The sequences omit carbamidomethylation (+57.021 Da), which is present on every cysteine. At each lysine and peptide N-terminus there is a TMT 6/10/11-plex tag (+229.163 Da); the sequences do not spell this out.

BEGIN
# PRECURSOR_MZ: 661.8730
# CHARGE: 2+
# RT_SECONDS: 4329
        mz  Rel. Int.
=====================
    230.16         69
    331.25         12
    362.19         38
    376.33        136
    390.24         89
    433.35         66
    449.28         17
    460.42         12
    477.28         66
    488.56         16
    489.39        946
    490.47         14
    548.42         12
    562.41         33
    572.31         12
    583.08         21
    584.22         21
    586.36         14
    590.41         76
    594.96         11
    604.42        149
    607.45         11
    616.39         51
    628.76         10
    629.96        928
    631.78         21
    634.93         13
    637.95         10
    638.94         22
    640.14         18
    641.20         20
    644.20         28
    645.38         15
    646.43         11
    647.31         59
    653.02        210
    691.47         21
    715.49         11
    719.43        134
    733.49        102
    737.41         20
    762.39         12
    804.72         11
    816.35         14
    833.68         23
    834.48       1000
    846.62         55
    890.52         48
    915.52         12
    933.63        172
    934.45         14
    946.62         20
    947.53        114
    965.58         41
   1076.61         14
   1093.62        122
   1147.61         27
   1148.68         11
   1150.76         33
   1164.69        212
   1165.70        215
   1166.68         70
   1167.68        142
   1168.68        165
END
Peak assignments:
- 362.19: a1
- 376.33: y1
- 390.24: b1
- 477.28: b2
- 489.39: y2
- 490.47: y2 iso1
- 562.41: a3
- 590.41: b3
- 604.42: y3
- 653.02: prec-H2O(2+)
- 691.47: a4
- 719.43: b4
- 733.49: y4
- 834.48: b5
- 846.62: y5
- 933.63: y6
- 934.45: y6 iso1
- 947.53: b6
Candidates, best first:
- CSLEDLK	secure, 99%
Mods: only the fixed ones; Chemical formula: C51[13C]8H101N11[15N]2O18S; Theoretical neutral mass: 1321.7317 Da; Precursor error: -0.2 ppm; Intensity explained: 55%; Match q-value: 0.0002; Protein: Transcription factor Dp-2 (TFDP2, Q14188); Location: 329-335; Protein's organism: Homo sapiens; Stretches of unproven order: none

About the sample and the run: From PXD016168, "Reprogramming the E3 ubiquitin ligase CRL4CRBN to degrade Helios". organism=Homo sapiens. Sample details: run type: fraction series; strain: Jurkat; material: cells; health: T-cell acute lymphoblastic leukemia cell line; time: 4 hours; tmt channels: vehicle (DMSO) x3, ALV1 1 µM, ALV2 1 µM; fraction: 14. For digestion, trypsin was used. Measured on Orbitrap Fusion Lumos (CID). Fragment m/z values are accurate only to about 0.5.